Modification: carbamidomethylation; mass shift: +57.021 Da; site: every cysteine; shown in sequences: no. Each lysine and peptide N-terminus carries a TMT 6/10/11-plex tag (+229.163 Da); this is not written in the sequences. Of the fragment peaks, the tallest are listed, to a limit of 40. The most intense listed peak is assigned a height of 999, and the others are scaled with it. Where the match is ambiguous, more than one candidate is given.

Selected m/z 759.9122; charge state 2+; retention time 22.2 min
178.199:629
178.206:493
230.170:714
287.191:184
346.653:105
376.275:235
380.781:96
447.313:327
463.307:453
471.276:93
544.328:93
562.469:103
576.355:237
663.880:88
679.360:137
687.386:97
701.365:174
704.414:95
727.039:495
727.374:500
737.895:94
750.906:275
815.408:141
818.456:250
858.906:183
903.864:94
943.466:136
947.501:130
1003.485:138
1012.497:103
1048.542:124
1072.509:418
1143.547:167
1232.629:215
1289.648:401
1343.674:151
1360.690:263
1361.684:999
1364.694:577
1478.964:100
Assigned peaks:
y1 +K: 376.28
y2 +A: 447.31
y3 +E: 576.36
y4 +Q: 704.41
y5 +N: 818.46
y6 +E: 947.50
y7 +T: 1048.54
y9 +PS: 1232.63
b1 +G: 287.19
b3 +PS: 471.28
b5 +TE: 701.37
b6 +N: 815.41
b7 +Q: 943.47
b8 +E: 1072.51
b9 +A: 1143.55
y4-NH3: 687.39
p-H2O++: 750.91
intact tag: 230.17
Top hit: GPSTENQEAK
Reliability: 99%
Other contenders: none
Modifications: only the fixed ones | Chemical formula: C58[13C]8H109N15[15N]2O23 | Calculated mass: 1517.8091 Da | Precursor mass error: +0.5 ppm | Explained intensity: 39% | Bonds covered: 8 of 9 | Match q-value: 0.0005 | Species: Mus musculus | Neutral mass: 1517.810 Da

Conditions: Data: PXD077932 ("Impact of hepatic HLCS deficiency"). In terms of species, the sample is from Mus musculus. The sample: run type: fraction series; material: liver; genotype: Hlcs floxed; time: 24 h fasted; tmt mix: eGFP-injected control and iCre-injected Hlcs liver knockout; fraction: 22. The protease here was trypsin. The spectra come from Orbitrap Fusion Lumos, and fragmentation was by HCD.